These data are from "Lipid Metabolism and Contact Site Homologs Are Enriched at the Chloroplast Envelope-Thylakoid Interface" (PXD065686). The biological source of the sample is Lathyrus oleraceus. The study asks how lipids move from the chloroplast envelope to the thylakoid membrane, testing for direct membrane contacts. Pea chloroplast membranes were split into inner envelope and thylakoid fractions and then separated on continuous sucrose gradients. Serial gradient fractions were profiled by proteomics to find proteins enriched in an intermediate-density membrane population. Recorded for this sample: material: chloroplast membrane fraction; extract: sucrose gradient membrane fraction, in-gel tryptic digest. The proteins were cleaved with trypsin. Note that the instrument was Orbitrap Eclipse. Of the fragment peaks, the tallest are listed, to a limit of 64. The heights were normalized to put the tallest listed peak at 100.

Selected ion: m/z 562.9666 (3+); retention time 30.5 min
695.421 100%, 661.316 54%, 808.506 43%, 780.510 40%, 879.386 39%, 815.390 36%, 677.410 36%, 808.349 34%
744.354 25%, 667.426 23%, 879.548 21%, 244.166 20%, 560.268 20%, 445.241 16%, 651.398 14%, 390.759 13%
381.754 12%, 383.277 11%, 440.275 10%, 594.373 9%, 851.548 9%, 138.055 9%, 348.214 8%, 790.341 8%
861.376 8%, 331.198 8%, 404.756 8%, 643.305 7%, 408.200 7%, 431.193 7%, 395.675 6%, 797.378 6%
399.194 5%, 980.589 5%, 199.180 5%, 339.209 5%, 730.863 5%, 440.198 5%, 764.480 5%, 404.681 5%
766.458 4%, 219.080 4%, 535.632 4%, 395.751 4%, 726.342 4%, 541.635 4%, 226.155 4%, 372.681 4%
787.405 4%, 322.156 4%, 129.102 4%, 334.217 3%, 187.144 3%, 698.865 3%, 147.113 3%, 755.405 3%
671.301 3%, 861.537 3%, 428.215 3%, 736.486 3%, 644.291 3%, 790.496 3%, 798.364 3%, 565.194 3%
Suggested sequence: LLRPGGTIAM[Oxidation]TDNSPK - 0.99
Modified residues: oxidation on M10
Formula: C71H123N21O24S
Calculated mass: 1685.8771 Da
Precursor mass error: +0.5 ppm
Matched intensity: 87%
Protein: Methyltransferase domain-containing protein (KIW84_073689, A0A9D4VQQ2)
Stretches of unproven order: P4-G6
Fragment assignments: 147.113 = y1, 244.166 = y2, 331.198 = y3, 445.241 = y4, 560.268 = y5, 661.316 = y6, 808.349 = y7, 404.681 = y7^2, 879.386 = y8, 440.198 = y8^2, 730.863 = y14^2, 787.405 = y15^2, 383.277 = b3, 594.373 = b6, 695.421 = b7, 348.214 = b7^2, 808.506 = b8, 404.756 = b8^2, 879.548 = b9, 440.275 = b9^2, 129.102 = y1-H2O, 226.155 = y2-H2O, 428.215 = y4-NH3, 643.305 = y6-H2O, 644.291 = y6-NH3, 322.156 = y6-H2O^2, 744.354 = y7-CH4SO, 790.341 = y7-H2O, 372.681 = y7-CH4SO^2, 395.675 = y7-H2O^2, 815.390 = y8-CH4SO, 861.376 = y8-H2O, 408.200 = y8-CH4SO^2, 431.193 = y8-H2O^2, 698.865 = y14-CH4SO^2, 755.405 = y15-CH4SO^2, 677.410 = b7-H2O, 339.209 = b7-H2O^2, 790.496 = b8-H2O, 395.751 = b8-H2O^2, 861.537 = b9-H2O, 199.180 = a2, 667.426 = a7, 780.510 = a8, 851.548 = a9, 541.635 = precursor-CH4SO^3, 219.080 = internal AM[Oxidation]